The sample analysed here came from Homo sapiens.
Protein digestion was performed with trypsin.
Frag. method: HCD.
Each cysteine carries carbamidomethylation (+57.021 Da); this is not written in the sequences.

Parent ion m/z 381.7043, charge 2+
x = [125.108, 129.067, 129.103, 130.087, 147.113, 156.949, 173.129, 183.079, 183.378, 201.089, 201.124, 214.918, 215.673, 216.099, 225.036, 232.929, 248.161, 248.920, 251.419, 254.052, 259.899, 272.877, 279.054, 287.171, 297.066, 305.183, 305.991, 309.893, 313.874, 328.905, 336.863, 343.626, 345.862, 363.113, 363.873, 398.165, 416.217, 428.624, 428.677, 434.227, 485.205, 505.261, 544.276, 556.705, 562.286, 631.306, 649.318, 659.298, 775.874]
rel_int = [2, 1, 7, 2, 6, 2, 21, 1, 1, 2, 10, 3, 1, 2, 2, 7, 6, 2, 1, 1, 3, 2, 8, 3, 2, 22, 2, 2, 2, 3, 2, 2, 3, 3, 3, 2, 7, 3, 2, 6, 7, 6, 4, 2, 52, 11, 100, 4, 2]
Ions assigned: 147.113 = y1, 248.161 = y2, 305.183 = y3, 434.227 = y4, 505.261 = y5, 562.286 = y6, 649.318 = y7, 201.124 = b2, 129.103 = y1-H2O, 130.087 = y1-NH3, 287.171 = y3-H2O, 416.217 = y4-H2O, 544.276 = y6-H2O, 631.306 = y7-H2O, 173.129 = a2, 129.067 = internal GA, 201.089 = internal AE, 216.099 = internal SGA
Leading candidate: ISGAEGTK (0.99)
Molecular formula: C31H55N9O13 | Calculated mass: 761.3919 Da | Mass error: +2.8 ppm | Matched intensity: 77% | Protein match: Endophilin-A3 (SH3GL3, Q99963) | Order taken from the database: none